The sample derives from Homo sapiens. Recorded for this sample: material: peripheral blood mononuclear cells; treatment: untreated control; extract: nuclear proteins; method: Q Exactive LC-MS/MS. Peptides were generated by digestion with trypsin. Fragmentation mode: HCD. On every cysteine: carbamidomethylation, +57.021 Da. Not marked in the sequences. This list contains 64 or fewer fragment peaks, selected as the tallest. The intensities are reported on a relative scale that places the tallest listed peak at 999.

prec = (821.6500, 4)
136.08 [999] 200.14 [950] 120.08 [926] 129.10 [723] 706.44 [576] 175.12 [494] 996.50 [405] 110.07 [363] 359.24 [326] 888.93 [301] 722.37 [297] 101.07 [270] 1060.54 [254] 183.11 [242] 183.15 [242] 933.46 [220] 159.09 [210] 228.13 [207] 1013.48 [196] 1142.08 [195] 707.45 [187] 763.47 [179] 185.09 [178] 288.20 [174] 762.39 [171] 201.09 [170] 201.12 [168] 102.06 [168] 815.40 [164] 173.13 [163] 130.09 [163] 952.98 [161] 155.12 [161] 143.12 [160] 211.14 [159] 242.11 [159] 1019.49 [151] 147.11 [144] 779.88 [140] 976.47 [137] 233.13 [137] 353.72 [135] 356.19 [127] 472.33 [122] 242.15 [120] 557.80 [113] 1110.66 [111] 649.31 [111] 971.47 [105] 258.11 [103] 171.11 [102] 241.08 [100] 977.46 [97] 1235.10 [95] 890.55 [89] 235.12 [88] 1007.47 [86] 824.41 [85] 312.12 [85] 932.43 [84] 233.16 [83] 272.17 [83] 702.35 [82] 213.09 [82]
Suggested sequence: NLQEAEEWYKSKFADLSEAANRNNDALR via the M+1 peak [highly likely]
Formula: C141H216N42O49
Explained intensity: 60%
Organism: Homo sapiens
Precursor neutral mass: 3282.571 Da (M+1 peak)
Residues the ladder does not order: N1-L2, A5-E7, L16-E18, A19-R22, N23-D25
Identified fragments:
136.08 [999][Imm-Y] 200.14 [950][a2] 120.08 [926][Imm-F] 129.10 [723][?] 706.44 [576][?] 175.12 [494][y1] 996.50 [405][y18(2+)] 110.07 [363][?] 359.24 [326][y3] 888.93 [301][y16(2+)] 722.37 [297][y13(2+)] 101.07 [270][Imm-Q] 1060.54 [254][y19(2+)] 183.11 [242][int(LS-18)] 183.15 [242][?] 933.46 [220][y24(3+)] 159.09 [210][Imm-W] 228.13 [207][b2] 1013.48 [196][?] 1142.08 [195][y20(2+)] 707.45 [187][?] 763.47 [179][?] 185.09 [178][?] 288.20 [174][y2] 762.39 [171][?] 201.09 [170][int(EA)] 201.12 [168][int(LS)] 102.06 [168][Imm-E] 815.40 [164][y15(2+)] 173.13 [163][int(LS-28)] 130.09 [163][?] 952.98 [161][y17(2+)] 155.12 [161][?] 143.12 [160][?] 211.14 [159][?] 242.11 [159][?] 1019.49 [151][?] 147.11 [144][?] 779.88 [140][y14(2+)] 976.47 [137][y25(3+)] 233.13 [137][?] 353.72 [135][?] 356.19 [127][b3] 472.33 [122][?] 242.15 [120][int(LQ)] 557.80 [113][y10(2+)] 1110.66 [111][?] 649.31 [111][?] 971.47 [105][?] 258.11 [103][int(QE)] 171.11 [102][?] 241.08 [100][?] 977.46 [97][?] 1235.10 [95][y21(2+)] 890.55 [89][?] 235.12 [88][?] 1007.47 [86][?] 824.41 [85][?] 312.12 [85][?] 932.43 [84][?] 233.16 [83][?] 272.17 [83][?] 702.35 [82][y6] 213.09 [82][?]